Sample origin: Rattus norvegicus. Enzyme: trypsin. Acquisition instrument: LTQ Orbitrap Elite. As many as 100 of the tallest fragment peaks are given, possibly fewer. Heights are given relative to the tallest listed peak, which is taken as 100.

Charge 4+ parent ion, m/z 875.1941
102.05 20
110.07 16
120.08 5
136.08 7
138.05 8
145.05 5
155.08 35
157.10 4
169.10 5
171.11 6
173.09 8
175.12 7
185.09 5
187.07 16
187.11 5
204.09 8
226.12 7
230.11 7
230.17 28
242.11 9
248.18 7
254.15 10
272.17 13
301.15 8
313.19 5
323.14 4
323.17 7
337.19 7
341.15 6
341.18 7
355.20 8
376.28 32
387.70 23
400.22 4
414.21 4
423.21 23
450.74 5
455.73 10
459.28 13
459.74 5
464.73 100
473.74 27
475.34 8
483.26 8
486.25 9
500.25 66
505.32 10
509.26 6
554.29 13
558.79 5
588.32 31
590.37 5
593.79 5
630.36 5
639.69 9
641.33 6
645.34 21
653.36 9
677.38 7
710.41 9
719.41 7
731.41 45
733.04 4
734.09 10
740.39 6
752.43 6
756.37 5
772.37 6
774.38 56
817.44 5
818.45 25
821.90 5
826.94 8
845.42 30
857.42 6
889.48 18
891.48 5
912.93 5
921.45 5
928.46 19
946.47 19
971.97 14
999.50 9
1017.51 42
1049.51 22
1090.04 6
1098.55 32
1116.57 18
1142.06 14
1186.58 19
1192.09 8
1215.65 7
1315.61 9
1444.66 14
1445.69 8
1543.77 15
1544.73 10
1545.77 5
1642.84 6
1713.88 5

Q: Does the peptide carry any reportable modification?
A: Yes. Modification list: a TMT 6/10/11-plex tag on the N-terminus, carbamidomethylation on C24 and a TMT 6/10/11-plex tag on K30.

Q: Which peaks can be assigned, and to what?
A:
- 376.28: y1
- 505.32: y2
- 731.41: y4
- 818.45: y5
- 889.48: y6
- 1049.51: y7
- 1186.58: y8
- 593.79: y8++
- 1315.61: y9
- 1444.66: y10
- 772.37: y11++
- 821.90: y12++
- 857.42: y13++
- 921.45: y14++
- 971.97: y15++
- 1098.55: y18++
- 1142.06: y19++
- 459.28: b3
- 588.32: b4
- 645.34: b5
- 774.38: b6
- 845.42: b7
- 946.47: b8
- 1017.51: b9
- 1116.57: b10
- 1215.65: b11
- 912.93: y14-NH3++
- 1090.04: y18-NH3++
- 756.37: b6-H2O
- 928.46: b8-H2O
- 999.50: b9-H2O
- 155.08: internal PG
- 157.10: internal GV
- 169.10: internal VS-H2O
- 171.11: internal AV
- 173.09: internal AT
- 185.09: internal SP
- 187.07: internal EG
- 187.11: internal VS
- 230.11: internal TQ
- 242.11: internal SPG
- 254.15: internal PGV
- 301.15: internal TQA
- 341.18: internal VSPG
- 355.20: internal PGVT
- 400.22: internal VTQA
- 483.26: internal PGVTQ
- 554.29: internal PGVTQA
- 102.05: imm(E)
- 110.07: imm(H)
- 230.17: tag ion

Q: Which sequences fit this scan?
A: [TMT6plex]-ASAEGEATAVVSPGVTQAVVEEHC[Carbamidomethyl]ASPEEK[TMT6plex]
Reliability: very high, 99%

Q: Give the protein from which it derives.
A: Microtubule-associated protein 1B (Map1b, P15205), residues 1280 to 1309.

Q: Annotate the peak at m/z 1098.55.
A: m/z 1098.55 is identified as y18++, representing the last 18 residues (PGVTQAVVEEHCASPEEK), charge 2+.